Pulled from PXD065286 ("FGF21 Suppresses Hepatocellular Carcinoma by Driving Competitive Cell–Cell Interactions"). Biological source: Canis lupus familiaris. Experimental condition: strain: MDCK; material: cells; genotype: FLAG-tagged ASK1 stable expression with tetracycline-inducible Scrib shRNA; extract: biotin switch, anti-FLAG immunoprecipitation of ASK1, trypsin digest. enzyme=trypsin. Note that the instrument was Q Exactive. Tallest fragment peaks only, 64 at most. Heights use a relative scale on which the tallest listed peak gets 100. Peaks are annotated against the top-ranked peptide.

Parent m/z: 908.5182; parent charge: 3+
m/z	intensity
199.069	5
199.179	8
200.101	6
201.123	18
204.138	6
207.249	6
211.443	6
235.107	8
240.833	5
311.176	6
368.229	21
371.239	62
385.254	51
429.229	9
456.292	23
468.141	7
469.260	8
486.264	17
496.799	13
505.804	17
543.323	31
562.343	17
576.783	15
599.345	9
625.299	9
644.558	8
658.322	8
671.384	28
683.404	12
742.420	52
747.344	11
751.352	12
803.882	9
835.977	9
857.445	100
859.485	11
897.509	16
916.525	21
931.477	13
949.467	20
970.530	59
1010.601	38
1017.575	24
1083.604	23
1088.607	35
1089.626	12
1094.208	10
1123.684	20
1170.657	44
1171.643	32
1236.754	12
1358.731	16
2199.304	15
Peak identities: 371.239 (y3) | 486.264 (y4) | 496.799 (b10-H2O^2) | 505.804 (b10^2) | 562.343 (b11^2) | 599.345 (y5) | 683.404 (b13^2) | 897.509 (b9) | 916.525 (y8) | 1010.601 (b10) | 1017.575 (y9) | 1088.607 (y10) | 1123.684 (b11) | 1236.754 (b12) | 1358.731 (y13)
Ranking:
* GLLRPSTATLLLEAQAATGFLIDPVR (probable)
Molecular formula: C123H207N33O36
Mass error: -2.0 ppm
Intensity explained: 31%
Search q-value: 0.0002
Species: Canis lupus